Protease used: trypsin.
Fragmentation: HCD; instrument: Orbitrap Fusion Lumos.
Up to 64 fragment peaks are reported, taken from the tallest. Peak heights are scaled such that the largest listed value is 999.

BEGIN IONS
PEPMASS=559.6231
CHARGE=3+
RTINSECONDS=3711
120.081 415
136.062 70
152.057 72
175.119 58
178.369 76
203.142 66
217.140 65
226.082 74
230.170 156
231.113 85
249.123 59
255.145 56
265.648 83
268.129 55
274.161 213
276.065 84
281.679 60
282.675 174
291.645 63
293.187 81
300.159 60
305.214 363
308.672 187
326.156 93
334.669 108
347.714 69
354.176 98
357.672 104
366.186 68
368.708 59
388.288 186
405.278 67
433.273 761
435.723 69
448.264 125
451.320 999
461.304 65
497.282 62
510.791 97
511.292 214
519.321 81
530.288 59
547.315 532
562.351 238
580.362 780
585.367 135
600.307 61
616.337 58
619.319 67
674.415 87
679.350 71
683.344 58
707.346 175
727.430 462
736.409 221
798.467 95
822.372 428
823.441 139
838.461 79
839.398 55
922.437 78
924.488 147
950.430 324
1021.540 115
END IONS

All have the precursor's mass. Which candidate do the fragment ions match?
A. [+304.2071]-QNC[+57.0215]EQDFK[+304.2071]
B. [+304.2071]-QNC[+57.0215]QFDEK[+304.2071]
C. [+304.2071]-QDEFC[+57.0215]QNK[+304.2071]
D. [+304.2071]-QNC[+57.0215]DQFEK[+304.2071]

D
Count the b and y ions that match: 4 for A, 5 for B, 2 for C and 8 for D.

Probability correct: 0.99
Peaks accounted for:
  451.32 y1
  580.36 y2
  727.43 y3
  433.27 b1
  547.32 b2
  707.35 b3
  822.37 b4
  950.43 b5
  562.35 y2-18
  281.68 y2-18(2+)
  838.46 y4-17
  530.29 b2-17
  405.28 a1
  519.32 a2
  679.35 a3
  922.44 a5
  276.07 int(C[+57.0215]D)
  120.08 imm(F)
  305.21 whole tag